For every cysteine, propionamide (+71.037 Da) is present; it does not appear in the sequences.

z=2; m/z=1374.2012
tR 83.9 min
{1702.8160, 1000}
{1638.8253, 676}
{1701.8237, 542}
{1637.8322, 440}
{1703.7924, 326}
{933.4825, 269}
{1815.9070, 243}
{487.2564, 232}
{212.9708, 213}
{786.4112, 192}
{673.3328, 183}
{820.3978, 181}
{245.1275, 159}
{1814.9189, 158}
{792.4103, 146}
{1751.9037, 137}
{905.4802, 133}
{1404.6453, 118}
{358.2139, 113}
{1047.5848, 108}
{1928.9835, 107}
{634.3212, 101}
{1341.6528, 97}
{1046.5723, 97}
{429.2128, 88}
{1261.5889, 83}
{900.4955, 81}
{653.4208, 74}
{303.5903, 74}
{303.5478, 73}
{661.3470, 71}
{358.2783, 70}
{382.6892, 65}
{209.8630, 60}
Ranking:
1. FPFIEWIIPSLGSGLEQANAM(ox)ASPR | fairly confident
Modified residues: oxidation on M21; Share of listed intensity explained: 59%; Cleavages seen: 6 of 24; Precursor neutral mass: 2746.388 Da; Order not fixed by the main ion series: F1-P2, F3-E5, P9-L11, G12-R25
Marked peaks: 245.13 b2 | 358.21 int(PFI) | 429.21 int(IEW) | 487.26 int(PFIE) | 634.32 b5 | 673.33 int(PFIEW) | 786.41 int(PFIEWI) | 792.41 a6 | 820.40 b6 | 933.48 b7 | 1046.57 b8 | 1047.58 b8 M+1 | 1404.65 y14 | 1701.82 y17 | 1702.82 y17 M+1 | 1814.92 y18 | 1815.91 y18 M+1

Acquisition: The biological material was derived from Bos taurus. Experimental condition: strain: German Holstein; material: kidney cortex and medulla; medium: total mixed ration, 15% crude protein. Protease: trypsin. Instrument used: Q Exactive HF.